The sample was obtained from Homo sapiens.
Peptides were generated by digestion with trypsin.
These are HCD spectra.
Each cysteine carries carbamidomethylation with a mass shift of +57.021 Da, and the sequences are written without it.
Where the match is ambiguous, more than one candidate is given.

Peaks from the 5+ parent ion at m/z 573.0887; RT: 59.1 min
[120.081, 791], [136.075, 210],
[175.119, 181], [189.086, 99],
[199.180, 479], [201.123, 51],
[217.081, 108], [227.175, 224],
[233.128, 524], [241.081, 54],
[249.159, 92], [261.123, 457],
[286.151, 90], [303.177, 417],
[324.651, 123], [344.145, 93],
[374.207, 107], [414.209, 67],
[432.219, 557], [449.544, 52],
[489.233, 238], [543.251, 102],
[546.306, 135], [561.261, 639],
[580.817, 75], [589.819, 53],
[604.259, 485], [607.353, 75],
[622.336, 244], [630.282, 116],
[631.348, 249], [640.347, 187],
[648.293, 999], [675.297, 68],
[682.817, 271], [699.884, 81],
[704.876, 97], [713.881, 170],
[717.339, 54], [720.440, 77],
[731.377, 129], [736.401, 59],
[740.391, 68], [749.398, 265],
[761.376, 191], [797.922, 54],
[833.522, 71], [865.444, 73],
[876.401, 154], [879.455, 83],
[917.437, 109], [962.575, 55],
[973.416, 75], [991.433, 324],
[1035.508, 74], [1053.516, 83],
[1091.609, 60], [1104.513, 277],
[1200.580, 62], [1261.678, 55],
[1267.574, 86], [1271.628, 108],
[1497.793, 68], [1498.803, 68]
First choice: IIKDHLLEESTFAPYIDDLSEEQR
Confidence: 99%
Modified residues: none | Calculated monoisotopic mass: 2860.4131 Da | Backbone bonds with an ion: 19 of 23 | Source protein: Reticulon-1 (RTN1, Q16799) | Protein positions: 249-272 | Organism: Homo sapiens | Observed mass: 2860.407 Da
Matched peaks:
y(5)	648.293
Imm-F	120.081
y(4)	561.261
y(3)	432.219
int PY-CO	233.128
int PYIDD	604.259
a(2)	199.180
int PY	261.123
y(2)	303.177
y(8)	991.433
y(9)	1104.513
y(11)^2	682.817
b(13)^2	749.398
int PYID	489.233
b(2)	227.175
Imm-Y	136.075
y(6)	761.376
b(11)^2	640.347
y(1)	175.119
b(12)^2	713.881
y(7)	876.401
b(9)^2	546.306
y(5)^2	324.651
y(5)-H2O	630.282
int ES	217.081
int PYI	374.207
y(4)-H2O	543.251
int ST	189.086
b(12)-H2O^2	704.876
int IDD	344.145
y(2)-NH3	286.151
y(10)	1267.574
b(15)^2	879.455
b(6)	720.440
y(8)-H2O	973.416
b(5)	607.353
b(10)-H2O^2	580.817
b(7)	833.522
b(13) isotope	1498.803
b(13)-H2O^2	740.391
b(13)	1497.793
y(3)-H2O	414.209
b(9)	1091.609
b(11)-H2O	1261.678
int PYIDDL	717.339
b(14)^2	797.922
b(10)^2	589.819
int LS	201.123